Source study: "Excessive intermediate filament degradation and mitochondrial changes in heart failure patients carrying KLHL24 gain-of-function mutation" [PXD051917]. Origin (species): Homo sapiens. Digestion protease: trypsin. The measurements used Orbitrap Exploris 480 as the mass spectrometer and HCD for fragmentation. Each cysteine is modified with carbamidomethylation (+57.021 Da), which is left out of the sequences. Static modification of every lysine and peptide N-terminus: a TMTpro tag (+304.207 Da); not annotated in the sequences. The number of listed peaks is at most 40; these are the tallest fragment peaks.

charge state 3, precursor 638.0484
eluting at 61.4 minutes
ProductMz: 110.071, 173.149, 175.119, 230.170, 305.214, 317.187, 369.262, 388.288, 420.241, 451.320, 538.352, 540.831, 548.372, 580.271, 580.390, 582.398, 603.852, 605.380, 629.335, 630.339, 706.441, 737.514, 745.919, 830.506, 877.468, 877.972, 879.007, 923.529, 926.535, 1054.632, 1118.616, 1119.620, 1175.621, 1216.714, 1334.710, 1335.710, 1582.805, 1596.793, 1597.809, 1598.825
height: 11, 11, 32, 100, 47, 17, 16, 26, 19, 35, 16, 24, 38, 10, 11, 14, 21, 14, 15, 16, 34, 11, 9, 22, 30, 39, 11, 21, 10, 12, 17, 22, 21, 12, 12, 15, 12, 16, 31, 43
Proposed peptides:
* KPEENPASK (0.99)
Calculated monoisotopic mass: 1911.1247 Da; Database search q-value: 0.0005; Taxon: Homo sapiens
Peak labels: [(305.214, "intact tag"), (369.262, "b1^2"), (451.320, "y1"), (538.352, "y2"), (603.852, "b5^2"), (706.441, "y4"), (737.514, "b1"), (1175.621, "y8")]